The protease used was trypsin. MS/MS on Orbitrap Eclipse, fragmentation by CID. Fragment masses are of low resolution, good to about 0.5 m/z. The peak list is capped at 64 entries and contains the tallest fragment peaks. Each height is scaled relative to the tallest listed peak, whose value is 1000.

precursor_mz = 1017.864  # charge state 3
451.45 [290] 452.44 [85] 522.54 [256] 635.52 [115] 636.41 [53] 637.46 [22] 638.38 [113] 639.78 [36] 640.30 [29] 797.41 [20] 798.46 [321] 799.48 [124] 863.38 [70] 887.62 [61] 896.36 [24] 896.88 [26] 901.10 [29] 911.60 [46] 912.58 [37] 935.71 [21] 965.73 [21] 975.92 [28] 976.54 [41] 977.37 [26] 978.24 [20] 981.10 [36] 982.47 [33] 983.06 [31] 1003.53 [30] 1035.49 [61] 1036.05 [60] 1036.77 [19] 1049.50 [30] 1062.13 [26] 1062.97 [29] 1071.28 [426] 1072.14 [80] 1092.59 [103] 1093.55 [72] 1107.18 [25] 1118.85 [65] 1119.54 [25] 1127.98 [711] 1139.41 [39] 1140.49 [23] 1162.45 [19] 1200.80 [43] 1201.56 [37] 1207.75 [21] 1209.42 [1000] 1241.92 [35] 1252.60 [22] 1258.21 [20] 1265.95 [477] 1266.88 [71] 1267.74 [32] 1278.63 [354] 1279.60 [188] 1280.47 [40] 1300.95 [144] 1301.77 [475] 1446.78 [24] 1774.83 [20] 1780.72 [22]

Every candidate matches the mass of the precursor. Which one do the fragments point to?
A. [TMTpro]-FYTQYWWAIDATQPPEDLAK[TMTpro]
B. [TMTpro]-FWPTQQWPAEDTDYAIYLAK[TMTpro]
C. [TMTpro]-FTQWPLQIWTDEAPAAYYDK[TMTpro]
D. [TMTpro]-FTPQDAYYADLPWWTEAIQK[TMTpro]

Option: B; peptide: [TMTpro]-FWPTQQWPAEDTDYAIYLAK[TMTpro].

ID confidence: 0.99
Ions assigned:
451.45 y(1)
522.54 y(2)
635.52 y(3)
636.41 y(3) isotope
638.38 b(2)
798.46 y(4)
799.48 y(4) isotope
911.60 y(5)
965.73 y(6)-NH3
1062.13 b(15)-H2O^2+
1071.28 b(15)^2+
1092.59 b(6)
1093.55 b(6) isotope
1127.98 b(16)^2+
1207.75 y(18)^2+
1209.42 b(17)^2+
1265.95 b(18)^2+
1278.63 b(7)
1279.60 b(7) isotope
1300.95 y(19)^2+
1446.78 b(9)